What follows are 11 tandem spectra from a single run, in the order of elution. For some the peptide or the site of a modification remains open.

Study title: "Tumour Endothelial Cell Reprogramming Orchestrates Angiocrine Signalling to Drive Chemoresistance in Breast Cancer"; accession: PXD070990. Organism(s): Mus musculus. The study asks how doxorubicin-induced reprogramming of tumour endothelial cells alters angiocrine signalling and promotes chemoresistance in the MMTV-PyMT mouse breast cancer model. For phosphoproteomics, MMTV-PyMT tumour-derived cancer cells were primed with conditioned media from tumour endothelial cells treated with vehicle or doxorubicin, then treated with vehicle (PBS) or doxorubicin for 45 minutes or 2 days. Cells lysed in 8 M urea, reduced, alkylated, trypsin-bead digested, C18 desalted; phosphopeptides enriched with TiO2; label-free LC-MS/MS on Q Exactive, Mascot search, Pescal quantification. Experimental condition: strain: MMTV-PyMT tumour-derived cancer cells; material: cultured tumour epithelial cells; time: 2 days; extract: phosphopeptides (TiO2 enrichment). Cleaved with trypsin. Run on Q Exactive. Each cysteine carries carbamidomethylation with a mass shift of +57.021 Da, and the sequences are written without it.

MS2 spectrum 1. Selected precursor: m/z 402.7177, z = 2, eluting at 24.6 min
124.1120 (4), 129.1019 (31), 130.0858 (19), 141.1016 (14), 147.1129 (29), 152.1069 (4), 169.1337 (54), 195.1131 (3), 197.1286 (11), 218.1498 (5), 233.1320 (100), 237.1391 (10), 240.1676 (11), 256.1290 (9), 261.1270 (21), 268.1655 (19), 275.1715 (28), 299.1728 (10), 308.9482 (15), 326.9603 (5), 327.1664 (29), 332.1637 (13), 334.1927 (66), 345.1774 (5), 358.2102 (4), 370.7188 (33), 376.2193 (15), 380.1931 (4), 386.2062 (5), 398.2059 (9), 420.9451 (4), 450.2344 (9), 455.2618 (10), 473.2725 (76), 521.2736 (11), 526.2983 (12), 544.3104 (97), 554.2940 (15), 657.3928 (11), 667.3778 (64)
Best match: unassigned

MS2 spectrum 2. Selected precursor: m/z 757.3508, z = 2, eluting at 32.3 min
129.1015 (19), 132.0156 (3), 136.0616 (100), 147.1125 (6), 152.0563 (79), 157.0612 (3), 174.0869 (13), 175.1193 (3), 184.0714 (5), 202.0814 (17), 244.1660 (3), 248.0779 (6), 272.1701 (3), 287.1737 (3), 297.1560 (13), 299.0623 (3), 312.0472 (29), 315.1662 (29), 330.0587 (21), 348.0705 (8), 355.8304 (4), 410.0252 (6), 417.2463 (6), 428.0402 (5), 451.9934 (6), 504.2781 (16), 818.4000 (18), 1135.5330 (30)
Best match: NSIAYM[Oxidation]DQASGNVK
Confidence in the match: probable
Chemical formula: C62H100N18O24S
Order not fixed by the main ion series: N1-S2, A4-M6, D7-A9, G11-V13
Peaks accounted for: 147.1125 y1 | 417.2463 y4 | 504.2781 y5 | 818.4000 y8 | 202.0814 b2 | 315.1662 b3 | 129.1015 y1-H2O | 1135.5330 y11-CH4SO | 184.0714 b2-H2O | 297.1560 b3-H2O | 174.0869 a2 | 287.1737 a3

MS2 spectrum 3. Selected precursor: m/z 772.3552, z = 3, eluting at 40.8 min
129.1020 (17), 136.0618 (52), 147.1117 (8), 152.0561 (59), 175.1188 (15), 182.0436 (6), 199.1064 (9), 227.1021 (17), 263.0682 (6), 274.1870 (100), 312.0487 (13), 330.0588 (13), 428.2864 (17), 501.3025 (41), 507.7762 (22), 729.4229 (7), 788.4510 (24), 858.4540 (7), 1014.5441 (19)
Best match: no reliable match

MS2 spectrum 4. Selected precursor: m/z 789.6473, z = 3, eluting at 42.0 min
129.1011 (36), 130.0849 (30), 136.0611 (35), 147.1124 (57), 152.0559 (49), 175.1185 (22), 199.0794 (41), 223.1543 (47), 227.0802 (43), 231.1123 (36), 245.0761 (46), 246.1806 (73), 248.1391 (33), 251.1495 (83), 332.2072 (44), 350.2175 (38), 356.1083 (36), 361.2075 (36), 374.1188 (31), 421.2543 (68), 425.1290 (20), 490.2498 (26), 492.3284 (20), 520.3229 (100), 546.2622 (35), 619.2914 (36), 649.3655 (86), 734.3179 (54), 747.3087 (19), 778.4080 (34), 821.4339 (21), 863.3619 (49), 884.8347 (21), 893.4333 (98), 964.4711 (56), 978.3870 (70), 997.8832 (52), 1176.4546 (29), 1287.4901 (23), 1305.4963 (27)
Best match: unknown

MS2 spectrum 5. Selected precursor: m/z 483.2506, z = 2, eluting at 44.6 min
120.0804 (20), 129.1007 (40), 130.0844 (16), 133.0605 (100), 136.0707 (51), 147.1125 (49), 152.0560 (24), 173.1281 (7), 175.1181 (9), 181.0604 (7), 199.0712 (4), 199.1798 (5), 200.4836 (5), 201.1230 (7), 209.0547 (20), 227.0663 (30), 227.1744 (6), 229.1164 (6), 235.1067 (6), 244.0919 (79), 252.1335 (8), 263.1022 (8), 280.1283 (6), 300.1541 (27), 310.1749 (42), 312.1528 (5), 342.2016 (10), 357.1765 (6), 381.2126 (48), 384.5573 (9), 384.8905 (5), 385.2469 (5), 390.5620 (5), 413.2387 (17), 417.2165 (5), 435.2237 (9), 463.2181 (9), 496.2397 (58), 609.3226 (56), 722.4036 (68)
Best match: NEISFIDK
Confidence in the match: uncertain
Peaks accounted for: 147.1125 y1 | 609.3226 y5 | 722.4036 y6 | 244.0919 b2 | 357.1765 b3 | 129.1007 y1-H2O | 130.0844 y1-NH3 | 227.0663 b2-NH3 | 463.2181 internal-SFID | 120.0804 imm(F)

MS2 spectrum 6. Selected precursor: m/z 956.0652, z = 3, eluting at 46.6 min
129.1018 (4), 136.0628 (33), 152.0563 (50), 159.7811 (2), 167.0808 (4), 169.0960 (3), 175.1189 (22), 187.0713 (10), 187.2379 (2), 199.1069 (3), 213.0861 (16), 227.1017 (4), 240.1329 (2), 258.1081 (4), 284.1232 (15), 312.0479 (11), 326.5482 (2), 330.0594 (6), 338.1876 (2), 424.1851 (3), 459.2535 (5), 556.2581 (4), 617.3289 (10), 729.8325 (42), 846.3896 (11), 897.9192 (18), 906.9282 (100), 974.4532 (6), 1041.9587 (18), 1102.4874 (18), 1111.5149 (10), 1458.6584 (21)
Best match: unknown

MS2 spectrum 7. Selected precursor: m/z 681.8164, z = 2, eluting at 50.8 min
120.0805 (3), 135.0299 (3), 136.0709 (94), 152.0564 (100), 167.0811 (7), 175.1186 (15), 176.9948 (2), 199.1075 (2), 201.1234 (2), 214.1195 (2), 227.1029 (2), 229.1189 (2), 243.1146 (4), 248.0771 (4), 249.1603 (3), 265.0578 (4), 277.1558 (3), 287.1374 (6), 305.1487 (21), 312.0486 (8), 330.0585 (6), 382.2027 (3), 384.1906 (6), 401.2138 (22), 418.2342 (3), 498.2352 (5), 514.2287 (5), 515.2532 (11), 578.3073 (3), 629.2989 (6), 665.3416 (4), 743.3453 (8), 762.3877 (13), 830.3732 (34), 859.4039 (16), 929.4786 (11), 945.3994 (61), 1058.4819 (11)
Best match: no peptide assigned

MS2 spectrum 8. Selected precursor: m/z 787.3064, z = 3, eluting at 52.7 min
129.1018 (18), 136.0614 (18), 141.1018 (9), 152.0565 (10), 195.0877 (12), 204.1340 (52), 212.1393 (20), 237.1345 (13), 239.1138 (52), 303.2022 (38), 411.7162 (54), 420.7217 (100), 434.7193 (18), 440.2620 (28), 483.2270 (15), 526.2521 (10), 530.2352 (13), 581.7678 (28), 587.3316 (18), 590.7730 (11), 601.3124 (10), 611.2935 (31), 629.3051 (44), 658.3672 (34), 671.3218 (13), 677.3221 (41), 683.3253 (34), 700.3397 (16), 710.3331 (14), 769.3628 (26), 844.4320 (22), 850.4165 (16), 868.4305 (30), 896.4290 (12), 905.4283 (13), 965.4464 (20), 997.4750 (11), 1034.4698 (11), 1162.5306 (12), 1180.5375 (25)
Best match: no confident match

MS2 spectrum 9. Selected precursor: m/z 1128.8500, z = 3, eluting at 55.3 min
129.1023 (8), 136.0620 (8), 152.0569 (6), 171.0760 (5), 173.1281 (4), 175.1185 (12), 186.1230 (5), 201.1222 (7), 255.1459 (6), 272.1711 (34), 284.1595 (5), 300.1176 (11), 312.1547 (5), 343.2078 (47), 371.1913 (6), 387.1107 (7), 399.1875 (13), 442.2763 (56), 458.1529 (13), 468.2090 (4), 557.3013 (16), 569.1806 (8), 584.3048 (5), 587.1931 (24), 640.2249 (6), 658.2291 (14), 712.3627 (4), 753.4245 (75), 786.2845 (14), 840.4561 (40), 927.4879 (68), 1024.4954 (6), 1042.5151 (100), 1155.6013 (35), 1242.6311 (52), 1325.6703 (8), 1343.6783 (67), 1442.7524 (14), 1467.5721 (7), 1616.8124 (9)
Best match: no peptide assigned

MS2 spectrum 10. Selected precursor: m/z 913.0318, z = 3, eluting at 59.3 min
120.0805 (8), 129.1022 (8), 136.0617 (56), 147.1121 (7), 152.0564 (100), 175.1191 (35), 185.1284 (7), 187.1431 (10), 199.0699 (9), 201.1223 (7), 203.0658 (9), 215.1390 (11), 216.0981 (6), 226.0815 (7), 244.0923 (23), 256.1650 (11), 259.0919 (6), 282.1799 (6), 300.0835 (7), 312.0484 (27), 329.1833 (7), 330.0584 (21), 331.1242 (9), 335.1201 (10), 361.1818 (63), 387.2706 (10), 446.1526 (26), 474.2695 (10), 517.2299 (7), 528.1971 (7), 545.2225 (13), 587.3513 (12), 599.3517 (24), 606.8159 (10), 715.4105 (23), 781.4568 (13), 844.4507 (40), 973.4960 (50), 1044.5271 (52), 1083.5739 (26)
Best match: no reliable match

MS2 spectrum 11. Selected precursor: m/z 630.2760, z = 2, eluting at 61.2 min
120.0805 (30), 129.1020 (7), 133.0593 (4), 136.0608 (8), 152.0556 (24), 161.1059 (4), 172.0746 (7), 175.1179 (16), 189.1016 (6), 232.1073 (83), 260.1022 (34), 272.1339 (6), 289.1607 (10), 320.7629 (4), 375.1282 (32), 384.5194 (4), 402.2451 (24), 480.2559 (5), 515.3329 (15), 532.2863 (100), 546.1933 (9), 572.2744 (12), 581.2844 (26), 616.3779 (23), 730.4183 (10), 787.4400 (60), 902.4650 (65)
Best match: no confident match